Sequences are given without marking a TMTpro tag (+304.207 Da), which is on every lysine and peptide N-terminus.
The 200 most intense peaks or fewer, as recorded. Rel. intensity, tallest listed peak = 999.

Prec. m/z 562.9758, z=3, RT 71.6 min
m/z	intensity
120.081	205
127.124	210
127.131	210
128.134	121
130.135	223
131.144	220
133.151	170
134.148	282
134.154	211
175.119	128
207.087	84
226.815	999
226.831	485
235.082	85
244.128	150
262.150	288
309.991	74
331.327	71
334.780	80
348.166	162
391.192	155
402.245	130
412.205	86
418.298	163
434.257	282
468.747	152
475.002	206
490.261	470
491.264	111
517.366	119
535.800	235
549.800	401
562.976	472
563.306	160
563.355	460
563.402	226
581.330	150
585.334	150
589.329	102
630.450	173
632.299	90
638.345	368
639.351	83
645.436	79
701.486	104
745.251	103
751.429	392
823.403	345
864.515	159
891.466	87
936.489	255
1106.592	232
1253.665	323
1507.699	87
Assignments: 175.119 y(1) +R, 262.150 y(2) +S, 391.192 y(3) +E, 490.261 y(4) +V, 589.329 y(5) +V, 823.403 y(7) +D(-18.01)H, 412.205 y(7)^2, 936.489 y(8) +L, 468.747 y(8)^2, 1106.592 y(10) +GL, 1253.665 y(11) +F, 434.257 b(1) +E, 581.330 b(2) +F, 638.345 b(3) +G, 751.429 b(4) +L, 864.515 b(5) +L, 549.800 b(7)^2 +D(-18.01)H, 562.976 prec^3, 207.087 D(-18.01)H-CO internal, 235.082 D(-18.01)H internal, 348.166 LD(-18.01)H internal, 120.081 imm(F), 127.124 reporter ion, 127.131 reporter ion, 128.134 reporter ion, 130.135 reporter ion, 131.144 reporter ion, 133.151 reporter ion, 134.148 reporter ion, 134.154 reporter ion, 491.264 y(4) iso1, 563.306 prec^3 iso1, 639.351 b(3) iso1
ID: EFGLLD(-18.01)HVVESR, probability 0.45; else EFGLID(-18.01)HVVESR, probability 0.45
The I/L forms fit the peaks equally well.

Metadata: The protein sample was treated with trypsin for digestion. Run on Orbitrap Fusion Lumos.